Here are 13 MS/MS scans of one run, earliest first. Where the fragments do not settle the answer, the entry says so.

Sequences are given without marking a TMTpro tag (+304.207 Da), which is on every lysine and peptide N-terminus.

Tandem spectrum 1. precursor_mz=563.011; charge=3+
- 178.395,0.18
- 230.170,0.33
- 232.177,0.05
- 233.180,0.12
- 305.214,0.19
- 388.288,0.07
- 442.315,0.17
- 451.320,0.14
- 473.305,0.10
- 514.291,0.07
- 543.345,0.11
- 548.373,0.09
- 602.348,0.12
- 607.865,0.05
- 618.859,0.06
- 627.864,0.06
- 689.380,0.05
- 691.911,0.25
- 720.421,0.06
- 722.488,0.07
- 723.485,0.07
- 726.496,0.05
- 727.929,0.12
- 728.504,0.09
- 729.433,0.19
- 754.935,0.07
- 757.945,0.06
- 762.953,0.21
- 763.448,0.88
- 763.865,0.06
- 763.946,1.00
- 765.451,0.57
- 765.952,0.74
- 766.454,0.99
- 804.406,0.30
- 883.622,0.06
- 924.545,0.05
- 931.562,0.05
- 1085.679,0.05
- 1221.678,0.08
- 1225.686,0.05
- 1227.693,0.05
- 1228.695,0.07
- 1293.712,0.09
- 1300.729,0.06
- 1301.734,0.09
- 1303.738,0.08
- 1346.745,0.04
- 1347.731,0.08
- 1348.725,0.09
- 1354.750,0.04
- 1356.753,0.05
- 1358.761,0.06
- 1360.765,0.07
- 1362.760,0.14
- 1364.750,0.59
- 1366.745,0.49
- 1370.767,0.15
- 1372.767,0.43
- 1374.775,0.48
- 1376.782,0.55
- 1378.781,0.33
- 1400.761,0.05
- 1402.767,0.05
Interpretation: PAESDKK
Match probability: 0.70
Annotated peaks:
804.41 b5
305.21 intact tag
442.32 y2 2+
451.32 y1
602.35 b3
543.35 y4 2+
473.31 b2
883.62 y2
618.86 b6 2+
607.87 y5 2+
689.38 b4
1085.68 y4

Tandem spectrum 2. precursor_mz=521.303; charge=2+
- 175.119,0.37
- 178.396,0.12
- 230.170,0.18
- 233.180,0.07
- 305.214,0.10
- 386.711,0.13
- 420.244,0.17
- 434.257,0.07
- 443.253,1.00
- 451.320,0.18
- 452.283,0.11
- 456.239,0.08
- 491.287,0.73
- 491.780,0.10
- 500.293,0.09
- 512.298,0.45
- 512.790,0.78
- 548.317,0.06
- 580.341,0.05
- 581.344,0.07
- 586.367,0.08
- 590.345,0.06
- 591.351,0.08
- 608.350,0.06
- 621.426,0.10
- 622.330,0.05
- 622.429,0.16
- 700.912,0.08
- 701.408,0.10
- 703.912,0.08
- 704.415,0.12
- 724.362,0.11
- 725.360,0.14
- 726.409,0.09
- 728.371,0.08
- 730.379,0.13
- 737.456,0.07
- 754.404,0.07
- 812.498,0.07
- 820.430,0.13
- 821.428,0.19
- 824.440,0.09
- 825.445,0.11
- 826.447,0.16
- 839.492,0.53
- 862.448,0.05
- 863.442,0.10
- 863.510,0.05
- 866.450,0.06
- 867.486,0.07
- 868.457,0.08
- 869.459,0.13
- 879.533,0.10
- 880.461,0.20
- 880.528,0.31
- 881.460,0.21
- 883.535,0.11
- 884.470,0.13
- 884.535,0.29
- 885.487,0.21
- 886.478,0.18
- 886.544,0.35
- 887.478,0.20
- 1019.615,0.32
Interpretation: no reliable match

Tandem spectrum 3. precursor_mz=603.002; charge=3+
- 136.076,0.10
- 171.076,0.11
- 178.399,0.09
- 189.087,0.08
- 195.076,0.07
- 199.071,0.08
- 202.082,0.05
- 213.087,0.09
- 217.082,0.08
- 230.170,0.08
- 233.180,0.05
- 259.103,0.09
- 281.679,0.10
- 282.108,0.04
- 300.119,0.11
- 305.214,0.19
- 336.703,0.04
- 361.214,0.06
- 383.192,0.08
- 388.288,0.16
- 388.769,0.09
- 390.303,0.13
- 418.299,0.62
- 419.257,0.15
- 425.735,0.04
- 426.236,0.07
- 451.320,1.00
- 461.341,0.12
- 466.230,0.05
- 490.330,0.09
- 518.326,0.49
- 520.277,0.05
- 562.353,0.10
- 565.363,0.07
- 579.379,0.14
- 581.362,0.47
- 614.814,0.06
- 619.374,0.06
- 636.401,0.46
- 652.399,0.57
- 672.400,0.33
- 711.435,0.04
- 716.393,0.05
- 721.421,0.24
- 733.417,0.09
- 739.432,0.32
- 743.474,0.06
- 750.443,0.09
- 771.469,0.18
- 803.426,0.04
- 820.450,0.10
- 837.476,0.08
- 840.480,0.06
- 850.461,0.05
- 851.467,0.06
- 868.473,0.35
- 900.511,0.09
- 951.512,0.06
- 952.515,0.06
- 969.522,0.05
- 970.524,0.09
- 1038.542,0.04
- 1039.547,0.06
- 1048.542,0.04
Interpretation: LYASETSNGQK via the M+1 peak
Match probability: 0.99
Formula: C66[13C]14H130N16[15N]4O26; Protein match: Ubiquitin-conjugating enzyme E2 1 (UBC1, P21734); Protein positions: 147-157
Annotated peaks:
451.32 y1
418.30 b1
652.40 b3
581.36 b2
636.40 y3
868.47 b5
739.43 b4
721.42 b4-H2O
305.21 intact tag
579.38 y2
390.30 a1
171.08 int. TS-H2O
820.45 y5-NH3
136.08 immonium Y
281.68 y2-NH3 2+
562.35 y2-NH3
259.10 int. SNG
750.44 y4
733.42 y4-NH3
970.52 b6 iso1
217.08 int. SE
189.09 int. TS
199.07 int. SE-H2O
837.48 y5
619.37 y3-NH3
952.52 b6-H2O iso1
951.51 b6-H2O
1039.55 b7-H2O iso1
851.47 b5-H2O iso1
840.48 a5
969.52 b6
850.46 b5-H2O
202.08 int. SN
1038.54 b7-H2O
711.44 a4

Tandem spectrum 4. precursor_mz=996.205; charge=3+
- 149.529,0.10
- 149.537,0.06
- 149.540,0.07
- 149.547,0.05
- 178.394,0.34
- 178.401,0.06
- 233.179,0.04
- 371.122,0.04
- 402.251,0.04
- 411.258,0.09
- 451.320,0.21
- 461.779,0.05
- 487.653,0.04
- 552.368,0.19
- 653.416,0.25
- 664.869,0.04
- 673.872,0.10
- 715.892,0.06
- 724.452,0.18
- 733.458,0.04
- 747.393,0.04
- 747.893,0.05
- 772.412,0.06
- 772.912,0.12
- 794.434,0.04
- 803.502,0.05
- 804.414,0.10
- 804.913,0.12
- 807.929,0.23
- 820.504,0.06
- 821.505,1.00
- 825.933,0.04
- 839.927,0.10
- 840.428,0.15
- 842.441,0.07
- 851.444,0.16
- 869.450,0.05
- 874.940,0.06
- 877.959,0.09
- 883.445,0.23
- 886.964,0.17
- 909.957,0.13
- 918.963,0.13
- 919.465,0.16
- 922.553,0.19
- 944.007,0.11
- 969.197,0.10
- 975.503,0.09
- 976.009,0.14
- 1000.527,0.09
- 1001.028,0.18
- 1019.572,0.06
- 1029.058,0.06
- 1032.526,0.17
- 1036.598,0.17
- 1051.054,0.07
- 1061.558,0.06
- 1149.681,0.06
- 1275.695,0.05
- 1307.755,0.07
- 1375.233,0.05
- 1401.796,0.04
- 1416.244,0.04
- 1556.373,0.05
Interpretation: SNRPTITGGSAM(ox)NASALNTPATTK via the M+1 peak
Match probability: 0.99
Formula: C112[13C]14H215N33[15N]4O43S; Protein match: SAGA complex/transcription factor TFIID complex subunit TAF12 (TAF12, Q03761); Protein positions: 380-403
Annotated peaks:
821.51 y5
653.42 y3
883.45 b15 2+
451.32 y1
552.37 y2
922.55 y6
724.45 y4
1032.53 b18 2+
1036.60 y7
919.47 y16-NH3 2+
840.43 b14 2+ iso1
976.01 b17 2+ iso1
918.96 b16 2+
909.96 b16-H2O 2+
804.91 b13 2+ iso1
839.93 b14 2+
804.41 b13 2+
673.87 b11 2+
975.50 b17 2+
411.26 y5 2+
1307.76 y10
1149.68 y8
1019.57 y7-NH3
461.78 y6 2+
1275.70 b10
803.50 y5-H2O
747.89 b12 2+ iso1
747.39 b12 2+
402.25 y5-H2O 2+
664.87 b11-H2O 2+

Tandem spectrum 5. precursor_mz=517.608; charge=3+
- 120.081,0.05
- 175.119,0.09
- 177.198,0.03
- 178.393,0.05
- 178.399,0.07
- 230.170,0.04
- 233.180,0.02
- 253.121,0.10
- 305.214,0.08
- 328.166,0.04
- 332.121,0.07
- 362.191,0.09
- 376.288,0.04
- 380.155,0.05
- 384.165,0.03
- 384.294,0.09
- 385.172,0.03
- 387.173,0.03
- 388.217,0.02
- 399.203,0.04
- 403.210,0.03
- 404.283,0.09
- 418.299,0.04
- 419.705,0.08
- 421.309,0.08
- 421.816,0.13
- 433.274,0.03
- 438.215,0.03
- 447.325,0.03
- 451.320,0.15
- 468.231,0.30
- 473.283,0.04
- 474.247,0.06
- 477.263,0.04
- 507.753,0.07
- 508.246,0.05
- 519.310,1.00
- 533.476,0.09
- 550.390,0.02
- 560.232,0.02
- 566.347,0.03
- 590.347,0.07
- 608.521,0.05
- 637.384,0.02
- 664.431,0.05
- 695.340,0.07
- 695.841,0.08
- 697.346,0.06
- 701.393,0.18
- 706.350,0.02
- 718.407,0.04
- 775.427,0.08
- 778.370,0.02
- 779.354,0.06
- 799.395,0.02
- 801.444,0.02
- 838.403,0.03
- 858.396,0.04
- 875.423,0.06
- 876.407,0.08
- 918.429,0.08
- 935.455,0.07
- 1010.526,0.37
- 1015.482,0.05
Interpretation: VDPPDVEQLGR plus a sodium ion in place of a proton (+21.982 Da), site not determined
Match probability: 0.90
Protein match: Mitochondrial FAD-linked sulfhydryl oxidase ERV1 (ERV1, P27882); Protein positions: 82-92
Annotated peaks:
519.31 b2
468.23 y8 2+
362.19 y6 2+
404.28 b1
175.12 y1
419.71 y7 2+
918.43 y8-NH3
305.21 intact tag
507.75 y9-H2O 2+
935.46 y8
508.25 y9-NH3 2+
1015.48 y9-NH3
473.28 y4
376.29 a1
838.40 y7
560.23 int. PPDVE(na)
706.35 y6-NH3

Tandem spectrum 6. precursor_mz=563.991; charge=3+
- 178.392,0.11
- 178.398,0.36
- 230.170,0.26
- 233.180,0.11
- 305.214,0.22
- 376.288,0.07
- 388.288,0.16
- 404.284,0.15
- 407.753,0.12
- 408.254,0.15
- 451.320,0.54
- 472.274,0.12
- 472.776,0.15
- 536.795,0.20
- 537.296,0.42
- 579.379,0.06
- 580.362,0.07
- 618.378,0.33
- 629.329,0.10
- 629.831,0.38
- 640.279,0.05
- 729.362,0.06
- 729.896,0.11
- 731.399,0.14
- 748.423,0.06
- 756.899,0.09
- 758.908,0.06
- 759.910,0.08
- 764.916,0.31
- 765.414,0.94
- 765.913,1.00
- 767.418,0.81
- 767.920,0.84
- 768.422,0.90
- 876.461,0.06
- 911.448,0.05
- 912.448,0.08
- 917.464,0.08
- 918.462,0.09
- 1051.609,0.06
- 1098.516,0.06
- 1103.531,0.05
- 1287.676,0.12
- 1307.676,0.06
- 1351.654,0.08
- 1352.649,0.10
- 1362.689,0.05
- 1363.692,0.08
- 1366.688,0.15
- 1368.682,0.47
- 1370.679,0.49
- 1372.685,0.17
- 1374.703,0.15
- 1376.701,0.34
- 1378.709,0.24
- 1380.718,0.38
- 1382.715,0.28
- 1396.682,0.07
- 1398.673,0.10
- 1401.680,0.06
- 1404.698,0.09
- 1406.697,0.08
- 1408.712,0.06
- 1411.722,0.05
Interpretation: VVDEEVIEK, carrying a sodium ion in place of a proton (+21.982 Da) at an undetermined site
Match probability: 0.30
Annotated peaks:
451.32 y1
618.38 b3
305.21 intact tag
536.80 y6 2+
404.28 b1
407.75 y4 2+
472.27 y5 2+
376.29 a1
876.46 b5

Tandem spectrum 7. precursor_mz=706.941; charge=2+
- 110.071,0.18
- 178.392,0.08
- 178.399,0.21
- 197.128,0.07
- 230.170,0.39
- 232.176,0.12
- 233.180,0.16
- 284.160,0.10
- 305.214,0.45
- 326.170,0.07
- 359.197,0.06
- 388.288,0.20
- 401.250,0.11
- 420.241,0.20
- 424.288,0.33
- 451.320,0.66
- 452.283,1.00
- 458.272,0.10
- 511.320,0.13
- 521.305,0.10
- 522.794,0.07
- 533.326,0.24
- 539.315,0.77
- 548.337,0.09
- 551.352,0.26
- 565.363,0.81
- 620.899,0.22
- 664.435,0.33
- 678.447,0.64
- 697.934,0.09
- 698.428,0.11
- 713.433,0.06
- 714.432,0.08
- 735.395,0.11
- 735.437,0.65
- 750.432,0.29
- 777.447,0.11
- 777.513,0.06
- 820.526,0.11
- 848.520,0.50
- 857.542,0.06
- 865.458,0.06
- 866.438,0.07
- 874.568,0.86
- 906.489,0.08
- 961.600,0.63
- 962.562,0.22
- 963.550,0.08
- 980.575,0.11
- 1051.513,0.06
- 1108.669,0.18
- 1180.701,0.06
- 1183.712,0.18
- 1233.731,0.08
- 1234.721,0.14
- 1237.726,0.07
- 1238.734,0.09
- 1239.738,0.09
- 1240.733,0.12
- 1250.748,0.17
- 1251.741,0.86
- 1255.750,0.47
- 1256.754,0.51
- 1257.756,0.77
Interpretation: FSPVINK
Match probability: 0.99
Formula: C54[13C]14H111N11[15N]4O16; Protein match: Ribosome maturation protein SDO1 (SDO1, Q07953); Protein positions: 142-148
Annotated peaks:
452.28 b1
874.57 y5
565.36 y2
539.32 b2
451.32 y1
735.44 b4
678.45 y3
961.60 y6
848.52 b5
305.21 intact tag
424.29 a1
962.56 b6
511.32 a2
820.53 a5
698.43 precursor-NH3 2+
521.31 b2-H2O
284.16 int. SPV
697.93 precursor-H2O 2+
548.34 y2-NH3
197.13 int. PV
857.54 y5-NH3
777.51 y4

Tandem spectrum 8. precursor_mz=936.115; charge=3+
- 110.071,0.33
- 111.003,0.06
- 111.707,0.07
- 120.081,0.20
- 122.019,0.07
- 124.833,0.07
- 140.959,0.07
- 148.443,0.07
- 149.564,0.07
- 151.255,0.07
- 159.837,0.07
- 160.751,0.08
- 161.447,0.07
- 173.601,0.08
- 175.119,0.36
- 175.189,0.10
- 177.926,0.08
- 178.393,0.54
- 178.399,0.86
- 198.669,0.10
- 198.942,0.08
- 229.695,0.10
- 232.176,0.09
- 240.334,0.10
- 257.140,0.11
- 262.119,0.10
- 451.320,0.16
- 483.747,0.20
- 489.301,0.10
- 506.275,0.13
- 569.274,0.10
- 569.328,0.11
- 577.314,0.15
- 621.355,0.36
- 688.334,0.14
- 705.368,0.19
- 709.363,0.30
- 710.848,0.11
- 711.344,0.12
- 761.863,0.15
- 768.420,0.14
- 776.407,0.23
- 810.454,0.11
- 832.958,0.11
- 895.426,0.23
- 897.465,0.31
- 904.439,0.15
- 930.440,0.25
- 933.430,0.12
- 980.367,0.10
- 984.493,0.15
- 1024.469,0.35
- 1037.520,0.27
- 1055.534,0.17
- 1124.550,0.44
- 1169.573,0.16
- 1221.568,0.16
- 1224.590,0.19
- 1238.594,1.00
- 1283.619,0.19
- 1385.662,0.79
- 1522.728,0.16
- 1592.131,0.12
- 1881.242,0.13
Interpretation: TTNFESANNHFNSNFAQASMLR via the M+1 peak
Match probability: 0.99
Formula: C114[13C]7H182N34[15N]2O39S; Protein match: Putative transcriptional activator MSA2 (MSA2, P36157); Protein positions: 268-289
Annotated peaks:
1238.59 y11
1385.66 y12
1124.55 y10
175.12 y1
621.36 b3
110.07 immonium H
897.47 b5
1037.52 y9
776.41 y7
120.08 immonium F
1283.62 b9
705.37 y6
1055.53 b7
1169.57 b8
1221.57 y11-NH3
1522.73 y13
761.86 y13 2+
577.31 y5
984.49 b6
768.42 b4
506.28 y4
711.34 b10 2+ iso1
933.43 b14-NH3 2+
710.85 b10 2+
489.30 b2-H2O
262.12 int. NF

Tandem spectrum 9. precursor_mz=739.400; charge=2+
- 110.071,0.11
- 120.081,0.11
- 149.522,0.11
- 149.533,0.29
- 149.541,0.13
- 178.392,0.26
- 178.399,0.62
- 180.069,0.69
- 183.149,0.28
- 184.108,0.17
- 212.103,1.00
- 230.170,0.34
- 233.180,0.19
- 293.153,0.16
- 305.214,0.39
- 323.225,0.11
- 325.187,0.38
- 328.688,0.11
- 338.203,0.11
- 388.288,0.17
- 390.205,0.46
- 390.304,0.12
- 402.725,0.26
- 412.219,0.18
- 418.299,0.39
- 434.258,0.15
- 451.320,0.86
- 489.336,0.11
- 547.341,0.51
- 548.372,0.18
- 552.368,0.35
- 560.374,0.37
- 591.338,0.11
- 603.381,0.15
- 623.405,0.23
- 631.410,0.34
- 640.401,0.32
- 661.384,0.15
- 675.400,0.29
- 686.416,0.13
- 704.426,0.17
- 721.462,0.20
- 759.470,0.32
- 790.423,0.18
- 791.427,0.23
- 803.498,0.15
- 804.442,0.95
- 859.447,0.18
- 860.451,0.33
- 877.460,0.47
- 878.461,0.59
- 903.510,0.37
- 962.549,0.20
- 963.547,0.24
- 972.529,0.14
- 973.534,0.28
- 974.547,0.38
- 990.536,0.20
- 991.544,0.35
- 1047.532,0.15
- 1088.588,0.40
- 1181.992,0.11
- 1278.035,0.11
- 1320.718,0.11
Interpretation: LENESLPNLSG via the M+1 peak
Match probability: 0.99
Formula: C57[13C]7H106N14[15N]2O23; Protein match: Protein TRI1 (TRI1, Q05024); Protein positions: 216-226
Annotated peaks:
878.46 b5 iso1
547.34 b2
877.46 b5
305.21 intact tag
418.30 b1
991.54 b6 iso1
860.45 b5-H2O iso1
973.53 b6-H2O iso1
963.55 a6 iso1
791.43 b4 iso1
962.55 a6
990.54 b6
859.45 b5-H2O
790.42 b4
661.38 b3
972.53 b6-H2O
390.30 a1

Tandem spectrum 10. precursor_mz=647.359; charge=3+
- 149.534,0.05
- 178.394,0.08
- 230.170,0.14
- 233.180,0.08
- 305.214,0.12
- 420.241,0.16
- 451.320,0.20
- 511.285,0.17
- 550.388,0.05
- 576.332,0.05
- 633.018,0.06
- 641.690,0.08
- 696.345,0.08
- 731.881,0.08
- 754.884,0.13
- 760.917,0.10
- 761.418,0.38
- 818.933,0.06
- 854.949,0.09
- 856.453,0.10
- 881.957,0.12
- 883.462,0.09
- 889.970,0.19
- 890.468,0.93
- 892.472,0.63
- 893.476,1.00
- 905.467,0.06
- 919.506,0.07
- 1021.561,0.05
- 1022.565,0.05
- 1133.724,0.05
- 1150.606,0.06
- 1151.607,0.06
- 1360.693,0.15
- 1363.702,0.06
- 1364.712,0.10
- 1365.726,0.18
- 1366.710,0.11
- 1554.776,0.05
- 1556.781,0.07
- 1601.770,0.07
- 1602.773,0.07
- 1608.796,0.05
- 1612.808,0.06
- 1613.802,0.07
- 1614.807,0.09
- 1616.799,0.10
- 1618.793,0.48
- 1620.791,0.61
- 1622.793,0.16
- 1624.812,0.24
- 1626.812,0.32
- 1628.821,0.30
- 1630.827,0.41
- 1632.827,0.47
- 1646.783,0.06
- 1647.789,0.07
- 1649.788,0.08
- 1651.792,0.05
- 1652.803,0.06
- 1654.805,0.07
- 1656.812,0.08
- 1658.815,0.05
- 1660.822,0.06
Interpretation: unidentified

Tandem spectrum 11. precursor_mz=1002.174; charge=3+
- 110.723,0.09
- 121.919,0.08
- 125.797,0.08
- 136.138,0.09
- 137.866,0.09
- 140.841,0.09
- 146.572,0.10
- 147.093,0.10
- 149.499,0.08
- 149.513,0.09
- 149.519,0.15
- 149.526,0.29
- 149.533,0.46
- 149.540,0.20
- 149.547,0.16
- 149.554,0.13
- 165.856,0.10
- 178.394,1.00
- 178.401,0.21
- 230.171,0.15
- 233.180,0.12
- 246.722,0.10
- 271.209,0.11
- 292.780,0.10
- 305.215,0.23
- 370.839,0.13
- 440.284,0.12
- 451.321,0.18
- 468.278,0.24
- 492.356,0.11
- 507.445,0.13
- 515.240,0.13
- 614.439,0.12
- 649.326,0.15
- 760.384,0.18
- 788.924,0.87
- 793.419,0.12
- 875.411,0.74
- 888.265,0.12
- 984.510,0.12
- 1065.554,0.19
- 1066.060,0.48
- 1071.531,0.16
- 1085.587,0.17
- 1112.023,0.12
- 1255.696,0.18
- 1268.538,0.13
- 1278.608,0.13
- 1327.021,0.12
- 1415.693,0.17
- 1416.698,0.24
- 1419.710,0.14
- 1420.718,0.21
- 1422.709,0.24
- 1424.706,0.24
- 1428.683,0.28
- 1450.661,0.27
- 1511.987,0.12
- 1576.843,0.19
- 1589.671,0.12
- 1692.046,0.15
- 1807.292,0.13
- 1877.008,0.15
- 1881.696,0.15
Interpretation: YYEDPVLEDPHSAVANAELNK and a sodium ion in place of a proton (+21.982 Da), position not fixed by the fragments
Match probability: 0.40
Annotated peaks:
788.92 y12 2+
875.41 b4
1066.06 y17 2+ iso1
1428.68 b9
468.28 b1
305.22 intact tag
1065.55 y17 2+
1576.84 y12
451.32 y1
1255.70 y9
760.38 b3
1085.59 y7
1071.53 b6
440.28 a1

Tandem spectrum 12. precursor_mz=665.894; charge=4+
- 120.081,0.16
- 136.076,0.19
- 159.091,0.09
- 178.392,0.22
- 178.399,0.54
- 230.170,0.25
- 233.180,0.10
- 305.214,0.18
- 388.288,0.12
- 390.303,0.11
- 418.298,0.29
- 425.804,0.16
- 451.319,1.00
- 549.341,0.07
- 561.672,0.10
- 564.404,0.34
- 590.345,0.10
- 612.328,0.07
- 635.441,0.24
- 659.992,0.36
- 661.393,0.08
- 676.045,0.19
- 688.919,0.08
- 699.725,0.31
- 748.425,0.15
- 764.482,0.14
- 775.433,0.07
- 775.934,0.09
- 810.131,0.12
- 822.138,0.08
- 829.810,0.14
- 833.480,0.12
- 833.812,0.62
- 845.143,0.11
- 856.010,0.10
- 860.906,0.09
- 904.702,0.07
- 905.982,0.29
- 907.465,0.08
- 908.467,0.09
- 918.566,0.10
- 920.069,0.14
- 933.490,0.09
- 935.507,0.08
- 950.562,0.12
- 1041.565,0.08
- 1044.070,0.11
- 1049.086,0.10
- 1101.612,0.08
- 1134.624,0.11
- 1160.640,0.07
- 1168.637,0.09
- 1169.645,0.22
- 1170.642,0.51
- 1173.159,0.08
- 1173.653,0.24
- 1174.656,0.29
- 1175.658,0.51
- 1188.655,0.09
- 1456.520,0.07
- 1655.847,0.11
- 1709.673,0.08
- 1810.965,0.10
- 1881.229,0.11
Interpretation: IKPTAEQLAQWEALK + a sodium ion in place of a proton (+21.982 Da) (site open)
Match probability: 0.90
Protein match: Small ribosomal subunit protein uS7m (RSM7, P47150); Protein positions: 88-102
Annotated peaks:
451.32 y1
564.40 y2
418.30 b1
905.98 y13 2+
635.44 y3
305.21 intact tag
425.80 b2 2+
748.43 y14 3+
764.48 y4
950.56 y5
390.30 a1
1049.09 b13 2+
856.01 b10 2+
1810.97 y13
159.09 immonium W
661.39 precursor-H2O 4+

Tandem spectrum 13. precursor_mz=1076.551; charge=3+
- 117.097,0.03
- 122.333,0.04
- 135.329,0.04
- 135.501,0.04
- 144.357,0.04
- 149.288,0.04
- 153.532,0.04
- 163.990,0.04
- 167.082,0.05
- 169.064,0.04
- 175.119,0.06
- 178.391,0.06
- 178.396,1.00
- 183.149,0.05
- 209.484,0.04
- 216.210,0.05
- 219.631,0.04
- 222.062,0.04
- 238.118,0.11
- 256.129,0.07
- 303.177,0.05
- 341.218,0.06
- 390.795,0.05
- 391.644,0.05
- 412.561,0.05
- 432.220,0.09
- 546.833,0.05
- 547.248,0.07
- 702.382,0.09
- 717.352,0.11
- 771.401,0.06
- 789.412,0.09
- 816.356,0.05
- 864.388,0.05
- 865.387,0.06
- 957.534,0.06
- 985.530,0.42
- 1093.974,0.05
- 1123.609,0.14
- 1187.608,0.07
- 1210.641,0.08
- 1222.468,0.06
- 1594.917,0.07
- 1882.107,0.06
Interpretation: SYFSPVPSALLEQNDSPIIM(ox)GIDEAGR via the M+1 peak
Match probability: 0.90
Formula: C136[13C]7H225N33[15N]2O47S; Protein match: Ribonuclease H2 subunit A (RNH201, P53942); Protein positions: 17-43
Annotated peaks:
985.53 b6
1123.61 y11-CH4SO
717.35 y7
238.12 int. PSA-H2O
702.38 b3
789.41 b4
432.22 y4
1210.64 y12-CH4SO
256.13 int. PSA
547.25 y5
1187.61 y11
771.40 b4-H2O
865.39 y8 iso1
175.12 y1
957.53 a6
864.39 y8
303.18 y3

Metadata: The sample is from Saccharomyces cerevisiae. The study profiles proteome and phosphoproteome changes during S-phase progression and mitotic arrest in budding yeast. Triplicate cultures were synchronized in G1 with alpha factor and released into fresh medium (harvested at 30 and 40 min, early and late S-phase) or into nocodazole (harvested at 90 min, mitotic arrest). Samples were multiplexed with TMT isobaric tags. The sample: strain: W303; material: cells; genotype: wild type; medium: YEPD (yeast extract, peptone, glucose); method: TMT isobaric labelling. For digestion, trypsin was used. How were the ions fragmented? By HCD.